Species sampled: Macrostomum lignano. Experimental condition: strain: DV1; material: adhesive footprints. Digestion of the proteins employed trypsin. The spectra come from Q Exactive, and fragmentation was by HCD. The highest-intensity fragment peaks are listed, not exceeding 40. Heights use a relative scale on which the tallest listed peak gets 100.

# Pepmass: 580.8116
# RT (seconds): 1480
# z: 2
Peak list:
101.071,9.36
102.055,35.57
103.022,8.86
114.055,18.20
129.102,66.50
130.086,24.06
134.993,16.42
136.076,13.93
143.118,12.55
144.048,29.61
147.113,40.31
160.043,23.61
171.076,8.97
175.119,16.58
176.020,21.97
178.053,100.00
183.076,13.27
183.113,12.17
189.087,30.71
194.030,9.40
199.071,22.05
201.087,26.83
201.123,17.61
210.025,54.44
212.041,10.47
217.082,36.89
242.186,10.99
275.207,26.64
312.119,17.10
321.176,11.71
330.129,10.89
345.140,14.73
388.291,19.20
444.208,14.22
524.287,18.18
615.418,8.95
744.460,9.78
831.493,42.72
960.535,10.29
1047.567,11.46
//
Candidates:
1. (+42.01)-ASESEQVLKK | secure, 99%
Molecular formula: C49H85N13O19; Calculated monoisotopic mass: 1159.6085 Da; Error: +0.2 ppm; Intensity explained: 48%; Backbone bonds with an ion: 8 of 9; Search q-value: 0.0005; Precursor neutral mass: 1159.609 Da; Stretches of unproven order: Q6-V7
Peak annotations: 147.113 is y1 +K | 275.207 is y2 +K | 388.291 is y3 +L | 615.418 is y5 +QV | 744.460 is y6 +E | 831.493 is y7 +S | 960.535 is y8 +E | 1047.567 is y9 +S | 524.287 is y9++ | 114.055 is b1 +(+42.01)-A | 201.087 is b2 +S | 330.129 is b3 +E | 129.102 is y1-H2O | 130.086 is y1-NH3 | 183.076 is b2-H2O | 312.119 is b3-H2O | 345.140 is int(SEQ) | 444.208 is int(SEQV) | 101.071 is Q immonium | 102.055 is E immonium